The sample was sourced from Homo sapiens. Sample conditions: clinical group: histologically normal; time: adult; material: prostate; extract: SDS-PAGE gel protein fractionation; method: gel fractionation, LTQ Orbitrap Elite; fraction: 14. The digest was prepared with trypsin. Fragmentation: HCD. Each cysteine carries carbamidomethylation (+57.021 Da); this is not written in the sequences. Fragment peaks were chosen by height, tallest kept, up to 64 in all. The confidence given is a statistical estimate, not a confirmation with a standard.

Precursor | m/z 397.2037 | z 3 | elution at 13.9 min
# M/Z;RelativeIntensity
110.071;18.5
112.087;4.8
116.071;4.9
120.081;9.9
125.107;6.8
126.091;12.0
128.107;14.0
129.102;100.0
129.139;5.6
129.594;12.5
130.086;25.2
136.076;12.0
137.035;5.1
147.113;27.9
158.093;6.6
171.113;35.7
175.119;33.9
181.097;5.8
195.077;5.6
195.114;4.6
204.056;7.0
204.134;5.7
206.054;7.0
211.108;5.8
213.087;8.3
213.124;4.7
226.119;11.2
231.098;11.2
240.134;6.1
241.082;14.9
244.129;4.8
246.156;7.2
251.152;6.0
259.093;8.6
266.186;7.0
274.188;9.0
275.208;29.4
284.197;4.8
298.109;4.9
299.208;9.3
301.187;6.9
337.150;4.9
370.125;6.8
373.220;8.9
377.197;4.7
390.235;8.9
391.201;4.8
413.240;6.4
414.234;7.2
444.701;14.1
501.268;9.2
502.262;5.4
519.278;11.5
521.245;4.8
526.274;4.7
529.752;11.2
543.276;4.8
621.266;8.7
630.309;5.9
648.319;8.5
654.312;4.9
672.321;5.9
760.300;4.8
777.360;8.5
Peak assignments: y1 +K = 147.113, y2 +K = 275.208, y3 +D = 390.235, y4 +E = 519.278, y5 +E = 648.319, y6 +E = 777.360, b2 +(+42.01)-LK = 284.197, b3 +E = 413.240, y1-H2O = 129.102, y1-NH3 = 130.086, y2-NH3^2 = 129.594, y4-H2O = 501.268, y5-H2O = 630.309, y7-H2O^2 = 444.701, b2-H2O = 266.186, a1 = 128.107, p-H2O^3 = 391.201
Putative peptide: (+42.01)-LKEEEEDKK
How sure: firm, 99%
Mods: acetylation on the N-terminus | Chemical formula: C50H84N12O21 | Calculated mass: 1188.5874 Da | Mass error: +1.6 ppm | Protein match: Calreticulin (CALR, P27797) | Protein positions: 367-375 | Protein's organism: Homo sapiens | Observed mass: 1188.589 Da | Residues the ladder does not order: L1-K2